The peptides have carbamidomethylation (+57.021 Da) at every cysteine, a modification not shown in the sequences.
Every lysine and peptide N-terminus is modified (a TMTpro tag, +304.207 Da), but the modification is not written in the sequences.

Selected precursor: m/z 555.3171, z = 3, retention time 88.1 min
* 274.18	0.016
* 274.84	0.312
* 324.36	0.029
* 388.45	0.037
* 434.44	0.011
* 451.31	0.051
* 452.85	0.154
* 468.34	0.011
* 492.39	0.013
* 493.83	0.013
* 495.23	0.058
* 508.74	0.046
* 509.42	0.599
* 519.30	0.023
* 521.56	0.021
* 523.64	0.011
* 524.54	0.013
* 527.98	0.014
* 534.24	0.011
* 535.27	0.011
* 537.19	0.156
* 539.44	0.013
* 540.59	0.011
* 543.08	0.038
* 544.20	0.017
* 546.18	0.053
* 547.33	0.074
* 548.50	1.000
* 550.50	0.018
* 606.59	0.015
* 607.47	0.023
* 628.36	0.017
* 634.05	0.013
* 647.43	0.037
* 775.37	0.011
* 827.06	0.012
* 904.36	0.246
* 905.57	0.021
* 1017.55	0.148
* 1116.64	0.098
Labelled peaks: [(451.31, "y1 +K"), (548.50, "y2 +P"), (274.84, "y2 2+"), (647.43, "y3 +V"), (324.36, "y3 2+"), (519.30, "y6 2+ +FEI"), (468.34, "b1 +Y"), (628.36, "b2 +C"), (904.36, "b4 +FE"), (452.85, "b4 2+"), (1017.55, "b5 +I"), (509.42, "b5 2+"), (1116.64, "b6 +V"), (607.47, "b7 2+ +P")]
Peptide candidates: {"YCFEIVPK": "99%"}
Mods: only the fixed ones; Formula: C66[13C]14H124N12[15N]4O19S; Precursor mass error: -0.3 ppm; Bond coverage: 6 of 7; Protein: Receptor-type tyrosine-protein phosphatase eta (PTPRJ, Q12913); Location: 515-522; Order taken from the database: F3-E4

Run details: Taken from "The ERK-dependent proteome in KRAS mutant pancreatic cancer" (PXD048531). The analysed material came from Homo sapiens. Sample details: material: cultured cells; health: pancreatic ductal adenocarcinoma (KRAS mutant); extract: total peptides (global proteome); multiplexed conditions: SCH772984 1 uM vs vehicle (DMSO), 1 h and 24 h; fraction: 16. Proteolytic enzyme: trypsin. Acquisition: CID on Orbitrap Fusion Lumos. Fragment m/z values are accurate only to about 0.5.